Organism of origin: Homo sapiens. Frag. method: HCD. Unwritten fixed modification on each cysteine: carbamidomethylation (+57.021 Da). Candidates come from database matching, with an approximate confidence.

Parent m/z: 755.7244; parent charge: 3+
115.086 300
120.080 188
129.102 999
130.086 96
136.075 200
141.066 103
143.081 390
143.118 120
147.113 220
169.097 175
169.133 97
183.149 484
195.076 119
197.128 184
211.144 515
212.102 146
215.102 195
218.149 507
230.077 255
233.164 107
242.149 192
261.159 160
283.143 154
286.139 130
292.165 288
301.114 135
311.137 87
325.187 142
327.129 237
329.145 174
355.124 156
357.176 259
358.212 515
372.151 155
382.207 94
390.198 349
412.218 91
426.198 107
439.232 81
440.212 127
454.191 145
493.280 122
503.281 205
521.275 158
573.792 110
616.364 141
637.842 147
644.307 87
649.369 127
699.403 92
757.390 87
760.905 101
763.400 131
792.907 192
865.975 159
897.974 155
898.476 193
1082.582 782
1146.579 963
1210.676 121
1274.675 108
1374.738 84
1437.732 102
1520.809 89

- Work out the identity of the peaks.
  m/z 115.086: a2
m/z 120.080: Imm-F
m/z 129.102: y1-H2O
m/z 130.086: y1-NH3
m/z 136.075: Imm-Y
m/z 143.081: b2
m/z 147.113: y1
m/z 218.149: y2
m/z 242.149: b3
m/z 286.139: internal-AVD
m/z 325.187: internal-NPI
m/z 327.129: internal-DNP
m/z 329.145: internal-VDN
m/z 357.176: b4
m/z 358.212: internal-PIF
m/z 382.207: y7++
m/z 390.198: y4
m/z 426.198: internal-VDNP
m/z 439.232: internal-FYK
m/z 440.212: internal-DNPI
m/z 454.191: b5-NH3
m/z 503.281: y5
m/z 521.275: internal-PIFY
m/z 573.792: y11++
m/z 616.364: y6
m/z 637.842: y12++
m/z 644.307: internal-PNTAM[Oxidation]L
m/z 649.369: internal-PIFYK
m/z 699.403: y7-CH4SO
m/z 760.905: y14-CH4SO++
m/z 763.400: y7
m/z 792.907: y14++
m/z 865.975: y16-CH4SO++
m/z 897.974: y16++
m/z 898.476: y16++ M+1
m/z 1082.582: y11-CH4SO
m/z 1146.579: y11
m/z 1210.676: y12-CH4SO
m/z 1274.675: y12
m/z 1437.732: y13
m/z 1520.809: y14-CH4SO

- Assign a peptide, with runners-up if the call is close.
  AAVDNPIFYKPNTAM[Oxidation]LLGDAK - 0.99

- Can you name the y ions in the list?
  y1, y2, y4, y5, y6, y7, y11, y12, y13, y14 and y16.

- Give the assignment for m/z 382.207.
  m/z 382.207 is identified as y7++, representing the last 7 residues (MLLGDAK), charge 2+.

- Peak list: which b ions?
  b2, b3 and b4.